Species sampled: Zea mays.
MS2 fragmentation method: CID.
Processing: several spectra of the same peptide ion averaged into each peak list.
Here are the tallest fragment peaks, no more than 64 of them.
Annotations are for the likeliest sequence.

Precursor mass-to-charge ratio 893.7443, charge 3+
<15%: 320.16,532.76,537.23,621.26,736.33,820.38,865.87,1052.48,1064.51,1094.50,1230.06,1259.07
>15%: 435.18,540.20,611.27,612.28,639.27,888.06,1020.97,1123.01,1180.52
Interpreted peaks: y10 1052.48; y18++ 1020.97; y19++ 1094.50; y20++ 1123.01; y21++ 1180.52; y22++ 1230.06; y22+++ 820.38; b3 320.16; b4 435.18; b6 639.27; b7 736.33; b6-H2O 621.26; a6 611.27; p-NH3+++ 888.06
Peptide matches:
  YGVDGFPTLMFFDHGVPSEYTGSR [good]
Elemental formula: C123H171N29O37S; Calculated mass: 2678.2111 Da; Share of listed intensity explained: 80%; Bonds covered: 7 of 23; Residues whose order the peaks leave open: Y1-G2, T8-H14, G15-R24